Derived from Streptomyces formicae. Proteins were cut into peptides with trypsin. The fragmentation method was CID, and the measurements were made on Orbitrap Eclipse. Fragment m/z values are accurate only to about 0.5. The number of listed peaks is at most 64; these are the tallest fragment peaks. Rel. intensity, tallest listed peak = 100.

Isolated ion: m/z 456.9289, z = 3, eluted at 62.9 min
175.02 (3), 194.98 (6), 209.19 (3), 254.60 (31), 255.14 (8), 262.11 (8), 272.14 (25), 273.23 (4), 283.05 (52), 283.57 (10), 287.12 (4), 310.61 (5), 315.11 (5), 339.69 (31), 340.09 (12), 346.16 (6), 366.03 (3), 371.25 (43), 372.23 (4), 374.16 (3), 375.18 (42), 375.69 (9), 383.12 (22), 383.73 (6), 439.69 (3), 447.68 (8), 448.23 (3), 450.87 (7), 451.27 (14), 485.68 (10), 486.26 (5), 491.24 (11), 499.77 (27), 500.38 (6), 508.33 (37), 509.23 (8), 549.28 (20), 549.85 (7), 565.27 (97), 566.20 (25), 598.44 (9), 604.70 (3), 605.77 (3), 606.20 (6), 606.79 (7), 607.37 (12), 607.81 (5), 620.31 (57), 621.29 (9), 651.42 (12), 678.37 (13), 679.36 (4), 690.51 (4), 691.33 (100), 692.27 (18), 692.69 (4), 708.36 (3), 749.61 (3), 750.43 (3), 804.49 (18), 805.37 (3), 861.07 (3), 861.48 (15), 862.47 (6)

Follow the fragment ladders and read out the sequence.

Taking the precursor at m/z 456.9289 with its charge of 3+, we get a neutral mass of 1367.765 Da.

From the C-terminus, the y series, with water plus one proton (19.018) as its origin:
y1 175.02: +156.00 = R
y2 272.14: +97.12 = P
y3 371.25: +99.11 = V
y4 508.33: +137.08 = H
y5 565.27: +56.94 = G
y6 678.37: +113.10 = L/I
Mass difference, last y ion to MH+: 690.40 = residues left unassigned

The b ions, taken from the N-terminus, build up from a proton (1.007):
b1 491.24: +490.23 = W with the terminal +304.21
b2 620.31: +129.07 = E
b3 691.33: +71.02 = A
b4 804.49: +113.16 = L/I
b5 861.48: +56.99 = G

The sequence assigned to this spectrum is [+304.2071]-WEAIGHVPR, and its computed mass is 1367.763 Da. The mass differences alone cannot distinguish L from I.

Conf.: firm, 99%
Peak labels:
* 691.33 = b3
* 565.27 = y5
* 620.31 = b2
* 283.05 = y5²⁺
* 371.25 = y3
* 375.18 = y7²⁺
* 508.33 = y4
* 254.60 = y4²⁺
* 339.69 = y6²⁺
* 499.77 = b6²⁺
* 272.14 = y2
* 566.20 = y5 iso1
* 549.28 = b7²⁺
* 804.49 = b4
* 692.27 = b3 iso1
* 861.48 = b5
* 451.27 = prec-H2O³⁺
* 678.37 = y6
* 491.24 = b1
* 621.29 = b2 iso1
* 509.23 = y4 iso1
* 862.47 = b5 iso1
* 372.23 = y3 iso1
* 679.36 = y6 iso1
* 175.02 = y1
* 805.37 = b4 iso1
* 439.69 = y8²⁺